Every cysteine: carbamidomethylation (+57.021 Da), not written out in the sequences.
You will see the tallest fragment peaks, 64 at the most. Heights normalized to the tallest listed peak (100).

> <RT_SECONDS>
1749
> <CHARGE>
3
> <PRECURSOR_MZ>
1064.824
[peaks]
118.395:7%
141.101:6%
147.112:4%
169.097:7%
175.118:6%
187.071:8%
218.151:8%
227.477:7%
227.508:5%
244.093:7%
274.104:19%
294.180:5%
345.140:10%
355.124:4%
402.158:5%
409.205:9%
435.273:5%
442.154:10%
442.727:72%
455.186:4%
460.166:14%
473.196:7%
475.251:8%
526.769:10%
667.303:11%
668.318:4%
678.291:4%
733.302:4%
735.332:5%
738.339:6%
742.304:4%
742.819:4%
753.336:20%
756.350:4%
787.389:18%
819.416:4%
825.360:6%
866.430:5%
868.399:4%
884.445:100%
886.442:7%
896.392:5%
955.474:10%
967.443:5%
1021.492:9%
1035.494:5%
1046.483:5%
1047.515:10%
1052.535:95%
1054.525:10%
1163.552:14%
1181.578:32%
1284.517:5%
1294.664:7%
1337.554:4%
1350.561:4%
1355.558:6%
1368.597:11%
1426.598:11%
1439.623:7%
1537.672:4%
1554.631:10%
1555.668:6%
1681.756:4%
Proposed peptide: GEGESPPVN[Deamidated]GTEEAAGATGDAIEPAPPSQGAEAK [good]
Modifications: deamidation on N9; Elemental formula: C132H206N36O56; Theoretical neutral mass: 3191.4378 Da; Explained intensity: 74%; From protein: MARCKS-related protein (MARCKSL1, Q0VBZ9); Protein positions: 44-77; Protein's organism: Bos taurus; Residues whose order the peaks leave open: G1-E2, E4-S5, P6-V8, N9-E13, G16-A17, T18-A21, P27-Q29, G30-E32
Annotation:
ion	m/z
int. PA-CO	141.101
y1	147.112
int. PA	169.097
b2	187.071
y2	218.151
b3	244.093
int. GES	274.104
int. PPV	294.180
int. ATGD	345.140
b4-H2O	355.124
int. PPVN[Deamidated]	409.205
b5-H2O	442.154
y9 2+	442.727
b5	460.166
y5	475.251
y11 2+	526.769
b8-H2O	735.332
b8	753.336
y8	787.389
y9-H2O	866.430
y9	884.445
y10	955.474
y11-NH3	1035.494
y11	1052.535
y12-H2O	1163.552
y12	1181.578
b13	1284.517
y13	1294.664
b14-H2O	1337.554
b14	1355.558
b15	1426.598
b17	1554.631

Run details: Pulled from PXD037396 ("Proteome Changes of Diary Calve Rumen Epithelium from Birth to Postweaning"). Taxon: Bos taurus. The study follows how the rumen epithelium of dairy calves changes in protein make-up from birth to after weaning. Male Holstein calves were sampled at day 0, 30, 60 and 90 of age, five per age. Their rumen epithelium was profiled by label-free shotgun proteomics. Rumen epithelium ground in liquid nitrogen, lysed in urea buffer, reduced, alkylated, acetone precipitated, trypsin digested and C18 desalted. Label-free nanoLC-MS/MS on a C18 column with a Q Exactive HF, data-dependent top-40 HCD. Conditions of this sample: strain: Holstein; material: rumen epithelium. Peptides were produced with trypsin as the protease. Instrument used: Q Exactive HF. Fragmentation used: HCD.